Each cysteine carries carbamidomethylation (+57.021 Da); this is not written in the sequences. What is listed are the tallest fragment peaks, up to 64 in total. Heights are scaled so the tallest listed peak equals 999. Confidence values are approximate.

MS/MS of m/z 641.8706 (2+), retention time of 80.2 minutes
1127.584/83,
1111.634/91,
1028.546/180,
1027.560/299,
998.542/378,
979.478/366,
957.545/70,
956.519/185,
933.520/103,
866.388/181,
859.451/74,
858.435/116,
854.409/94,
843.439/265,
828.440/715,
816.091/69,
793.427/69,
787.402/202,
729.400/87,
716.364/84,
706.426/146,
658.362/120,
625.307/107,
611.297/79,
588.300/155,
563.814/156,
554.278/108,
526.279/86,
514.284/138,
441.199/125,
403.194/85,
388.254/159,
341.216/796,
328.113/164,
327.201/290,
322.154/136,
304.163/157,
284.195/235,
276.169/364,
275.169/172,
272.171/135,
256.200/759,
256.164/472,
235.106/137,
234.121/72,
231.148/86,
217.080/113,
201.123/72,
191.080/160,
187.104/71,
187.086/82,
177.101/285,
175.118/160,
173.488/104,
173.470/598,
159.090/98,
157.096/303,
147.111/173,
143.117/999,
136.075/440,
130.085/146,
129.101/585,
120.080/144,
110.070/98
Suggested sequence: [+43.0058]-IVALNAHNFLK
Estimated probability: 80%
Runners-up: none of these (20%)
Measured neutral mass: 1281.727 Da
Fragment matches: 110.070: immonium H, 120.080: immonium F, 129.101: a1, 130.085: y1-NH3, 147.111: y1, 157.096: b1, 256.164: b2, 284.195: VAL internal, 327.201: b3, 514.284: y9++, 563.814: y10++, 658.362: y5, 729.400: y6, 843.439: y7, 956.519: y8, 1027.560: y9

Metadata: In terms of species, the sample is from Labeo rohita. SDS lysis, FASP trypsin digestion, C18 tip cleanup; 1 ug peptides on Easy-nLC 1200 with Orbitrap Fusion, 120 min gradient, DDA, label-free quantification. The sample: material: intestine tissue; treatment: vehicle (PBS injection); time: 48 hours post infection. Protease: trypsin. Instrument: Orbitrap Fusion (fragmentation by HCD).